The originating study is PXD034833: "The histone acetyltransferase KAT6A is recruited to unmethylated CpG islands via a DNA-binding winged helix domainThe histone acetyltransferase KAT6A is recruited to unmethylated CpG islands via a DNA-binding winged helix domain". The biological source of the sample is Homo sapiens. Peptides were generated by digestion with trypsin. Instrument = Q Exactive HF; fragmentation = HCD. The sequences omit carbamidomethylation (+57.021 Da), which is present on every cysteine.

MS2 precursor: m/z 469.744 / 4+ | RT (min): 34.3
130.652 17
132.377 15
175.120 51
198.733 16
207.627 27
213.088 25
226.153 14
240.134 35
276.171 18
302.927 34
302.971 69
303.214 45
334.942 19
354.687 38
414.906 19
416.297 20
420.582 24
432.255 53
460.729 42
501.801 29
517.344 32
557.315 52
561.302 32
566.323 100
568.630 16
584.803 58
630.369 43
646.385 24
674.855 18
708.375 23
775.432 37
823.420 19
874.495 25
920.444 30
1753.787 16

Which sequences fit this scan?
ATIRKEQEPDFEEKR - 99%

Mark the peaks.
m/z 584.803: b10 2+
m/z 432.255: y3
m/z 175.120: y1
m/z 303.214: y2
m/z 460.729: y7 2+
m/z 354.687: y5 2+
m/z 561.302: y4
m/z 920.444: y7
m/z 207.627: y3-H2O 2+
m/z 708.375: y5
m/z 568.630: y13 3+
Probably co-isolated: FKEKVEETLKR, 3+, precursor 469.61. Ions: b2 276.171, y3 416.297, y4 517.344, y5 646.385, y6 775.432, y7 874.495